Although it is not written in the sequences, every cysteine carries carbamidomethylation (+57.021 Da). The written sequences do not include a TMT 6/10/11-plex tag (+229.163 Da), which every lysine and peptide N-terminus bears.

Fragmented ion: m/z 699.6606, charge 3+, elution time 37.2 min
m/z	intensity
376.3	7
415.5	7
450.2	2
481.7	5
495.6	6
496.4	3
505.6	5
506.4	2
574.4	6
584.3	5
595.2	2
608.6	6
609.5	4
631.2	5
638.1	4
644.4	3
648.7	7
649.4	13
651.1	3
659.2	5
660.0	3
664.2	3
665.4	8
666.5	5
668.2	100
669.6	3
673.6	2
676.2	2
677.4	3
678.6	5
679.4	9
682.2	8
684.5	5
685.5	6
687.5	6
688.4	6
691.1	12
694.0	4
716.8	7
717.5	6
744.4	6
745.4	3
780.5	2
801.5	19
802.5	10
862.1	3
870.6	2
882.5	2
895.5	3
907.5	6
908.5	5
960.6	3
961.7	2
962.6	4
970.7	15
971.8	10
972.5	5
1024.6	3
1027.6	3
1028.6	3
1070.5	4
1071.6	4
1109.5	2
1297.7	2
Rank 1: SGEALNPEYYCGSQHR
Match confidence: 0.90
PTMs: only the fixed ones
Calculated mass: 2095.9584 Da
Mass error: +0.7 ppm
Explained intensity: 41%
Bond coverage: 7 of 15
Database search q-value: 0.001
Order taken from the database: S1-A4, P7-E8, G12-R16
Assigned peaks: 574.4 = b4, 584.3 = y5, 668.2 = b10-H2O²⁺, 677.4 = b10²⁺, 687.5 = b5, 744.4 = y6, 745.4 = y6 13C, 801.5 = b6, 802.5 = b6 13C, 907.5 = y7, 1027.6 = b8, 1028.6 = b8 13C, 1070.5 = y8

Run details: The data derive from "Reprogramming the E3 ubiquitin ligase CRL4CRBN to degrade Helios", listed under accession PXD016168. Biological source: Homo sapiens. Sample details: run type: fraction series; strain: Jurkat; material: cells; health: T-cell acute lymphoblastic leukemia cell line; time: 4 hours; tmt channels: vehicle (DMSO) x3, ALV1 1 µM, ALV2 1 µM; fraction: 17. The protease used was trypsin. Measured on Orbitrap Fusion Lumos (CID). MS2 resolution: low (0.5 m/z tolerance).